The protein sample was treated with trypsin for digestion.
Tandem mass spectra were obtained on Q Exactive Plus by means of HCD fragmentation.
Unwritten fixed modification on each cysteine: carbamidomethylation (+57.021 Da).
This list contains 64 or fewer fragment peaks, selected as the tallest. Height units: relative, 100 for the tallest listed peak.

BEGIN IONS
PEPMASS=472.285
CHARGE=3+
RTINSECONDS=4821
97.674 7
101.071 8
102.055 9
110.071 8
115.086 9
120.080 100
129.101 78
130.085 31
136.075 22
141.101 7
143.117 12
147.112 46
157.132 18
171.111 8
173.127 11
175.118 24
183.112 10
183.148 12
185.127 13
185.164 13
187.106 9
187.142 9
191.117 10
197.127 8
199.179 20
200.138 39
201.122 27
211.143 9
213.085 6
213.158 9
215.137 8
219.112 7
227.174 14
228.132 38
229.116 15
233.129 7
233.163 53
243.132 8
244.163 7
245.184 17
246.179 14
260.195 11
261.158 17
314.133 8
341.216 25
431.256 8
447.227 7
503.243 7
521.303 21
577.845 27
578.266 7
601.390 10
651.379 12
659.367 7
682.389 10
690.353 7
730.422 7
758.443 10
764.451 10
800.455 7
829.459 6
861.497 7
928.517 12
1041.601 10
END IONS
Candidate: LFILQARPETVK
Assignment confidence: 99%
PTMs: none; Share of listed intensity explained: 43%; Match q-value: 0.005; Measured neutral mass: 1413.833 Da; Order taken from the database: A6-T10
Identified fragments: 147.112 [y1] | 246.179 [y2] | 800.455 [y7] | 928.517 [y8] | 1041.601 [y9] | 521.303 [y9^2] | 577.845 [y10^2] | 651.379 [y11^2] | 261.158 [b2] | 129.101 [y1-H2O] | 130.085 [y1-NH3] | 233.163 [a2] | 101.071 [imm(Q)] | 102.055 [imm(E)] | 120.080 [imm(F)]